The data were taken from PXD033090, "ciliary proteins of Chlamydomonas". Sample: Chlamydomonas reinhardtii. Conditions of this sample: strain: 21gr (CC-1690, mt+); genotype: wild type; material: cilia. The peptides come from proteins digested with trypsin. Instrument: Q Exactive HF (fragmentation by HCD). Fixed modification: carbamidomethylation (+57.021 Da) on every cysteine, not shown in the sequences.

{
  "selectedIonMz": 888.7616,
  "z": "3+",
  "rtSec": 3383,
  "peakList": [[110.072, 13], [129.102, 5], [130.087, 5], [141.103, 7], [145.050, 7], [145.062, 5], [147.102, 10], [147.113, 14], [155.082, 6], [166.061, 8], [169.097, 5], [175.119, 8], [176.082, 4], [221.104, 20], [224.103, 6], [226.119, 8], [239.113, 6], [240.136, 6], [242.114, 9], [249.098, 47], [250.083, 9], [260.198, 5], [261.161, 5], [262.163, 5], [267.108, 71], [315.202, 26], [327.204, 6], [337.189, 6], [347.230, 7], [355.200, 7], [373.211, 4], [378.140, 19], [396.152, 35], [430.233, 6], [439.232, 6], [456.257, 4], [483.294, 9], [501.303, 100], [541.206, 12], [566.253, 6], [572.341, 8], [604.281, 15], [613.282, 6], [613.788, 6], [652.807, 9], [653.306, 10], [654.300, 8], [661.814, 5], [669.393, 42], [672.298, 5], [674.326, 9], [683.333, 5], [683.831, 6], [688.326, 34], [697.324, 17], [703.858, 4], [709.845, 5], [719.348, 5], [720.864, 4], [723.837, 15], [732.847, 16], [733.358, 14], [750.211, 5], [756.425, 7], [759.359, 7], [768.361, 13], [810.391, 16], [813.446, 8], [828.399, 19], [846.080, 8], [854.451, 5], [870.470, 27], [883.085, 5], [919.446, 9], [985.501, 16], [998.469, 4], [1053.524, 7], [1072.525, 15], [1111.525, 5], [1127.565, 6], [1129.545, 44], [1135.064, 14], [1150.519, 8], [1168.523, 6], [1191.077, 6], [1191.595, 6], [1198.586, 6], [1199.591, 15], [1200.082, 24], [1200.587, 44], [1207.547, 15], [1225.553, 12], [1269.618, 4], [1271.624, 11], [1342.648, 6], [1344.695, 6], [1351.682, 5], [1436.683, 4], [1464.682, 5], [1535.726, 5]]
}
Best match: EHEYLRPGGEGPAAAGSDGGSPAPGSLK
P(correct): 99%
Molecular formula: C113H174N34O41 | Monoisotopic mass: 2663.2576 Da | Mass error: +2.0 ppm | Bond coverage: 22 of 27 | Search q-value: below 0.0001 | Source protein: Cilia-and flagella-associated protein 96 (CHLRE_03g146127v5, A8J2Y0) | Taxon: Chlamydomonas reinhardtii
Marked peaks: 110.072 is imm. H; 129.102 is y1-H2O; 130.087 is y1-NH3; 141.103 is int(PA-CO); 145.062 is int(GS); 147.113 is y1; 155.082 is int(PG); 169.097 is int(PA); 224.103 is int(GSP-H2O); 226.119 is int(GPA); 239.113 is a2; 240.136 is int(PAA); 242.114 is int(GSP); 249.098 is b2-H2O; 260.198 is y2; 267.108 is b2; 347.230 is y3; 355.200 is int(PGSL); 378.140 is b3-H2O; 396.152 is b3; 483.294 is y5-H2O; 501.303 is y5; 541.206 is b4-H2O; 572.341 is y6; 604.281 is b11-H2O^2+; 613.282 is b11^2+; 613.788 is b11^2+ M+1; 652.807 is b12-H2O^2+; 653.306 is b12-NH3^2+; 654.300 is b5-H2O; 661.814 is b12^2+; 669.393 is y7; 672.298 is b5; 688.326 is b13-H2O^2+; 697.324 is b13^2+; 723.837 is b14-H2O^2+; 732.847 is b14^2+; 756.425 is y8; 759.359 is b15-H2O^2+; 768.361 is b15^2+; 810.391 is b6-H2O; 813.446 is y9; 828.399 is b6; 870.470 is y10; 883.085 is precursor-NH3^3+; 985.501 is y11; 1053.524 is y24^2+; 1072.525 is y12; 1111.525 is y13-H2O; 1129.545 is y13; 1135.064 is y25^2+; 1150.519 is b10-H2O; 1168.523 is b10; 1191.077 is y26-NH3^2+; 1199.591 is y26^2+; 1200.082 is y26^2+ M+1; 1200.587 is y14; 1207.547 is b11-H2O; 1225.553 is b11; 1271.624 is y15; 1342.648 is y16; 1436.683 is a14; 1464.682 is b14; 1535.726 is b15